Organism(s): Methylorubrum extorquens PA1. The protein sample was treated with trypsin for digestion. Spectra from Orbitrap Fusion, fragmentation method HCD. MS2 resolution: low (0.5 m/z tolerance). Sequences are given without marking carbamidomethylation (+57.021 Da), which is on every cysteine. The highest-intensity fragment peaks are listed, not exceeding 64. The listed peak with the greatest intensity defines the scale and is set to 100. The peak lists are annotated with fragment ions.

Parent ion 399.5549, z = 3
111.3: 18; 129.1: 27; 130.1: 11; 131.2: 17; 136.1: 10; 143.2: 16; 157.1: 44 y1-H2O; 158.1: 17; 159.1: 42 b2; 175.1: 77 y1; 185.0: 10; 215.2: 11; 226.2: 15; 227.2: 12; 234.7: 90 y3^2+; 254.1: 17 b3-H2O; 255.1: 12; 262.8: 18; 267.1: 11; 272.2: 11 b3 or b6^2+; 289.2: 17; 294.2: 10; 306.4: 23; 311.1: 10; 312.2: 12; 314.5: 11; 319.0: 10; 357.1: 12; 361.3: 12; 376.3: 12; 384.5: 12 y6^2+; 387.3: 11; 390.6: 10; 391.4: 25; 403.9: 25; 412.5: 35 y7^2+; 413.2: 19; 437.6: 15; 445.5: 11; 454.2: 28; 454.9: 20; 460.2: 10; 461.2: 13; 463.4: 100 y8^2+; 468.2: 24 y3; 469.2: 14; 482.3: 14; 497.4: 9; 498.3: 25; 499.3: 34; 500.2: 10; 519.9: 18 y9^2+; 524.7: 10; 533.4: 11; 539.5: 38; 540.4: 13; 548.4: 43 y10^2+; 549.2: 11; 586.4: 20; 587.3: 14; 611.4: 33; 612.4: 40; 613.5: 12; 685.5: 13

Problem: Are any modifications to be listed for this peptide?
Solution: No, none to report.

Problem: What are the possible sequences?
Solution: TGLTGIADHRR (prob. 99%)

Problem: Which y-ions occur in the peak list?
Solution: y1, y3, y6, y7, y8, y9 and y10.

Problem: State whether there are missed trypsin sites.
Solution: 1 missed, following R10.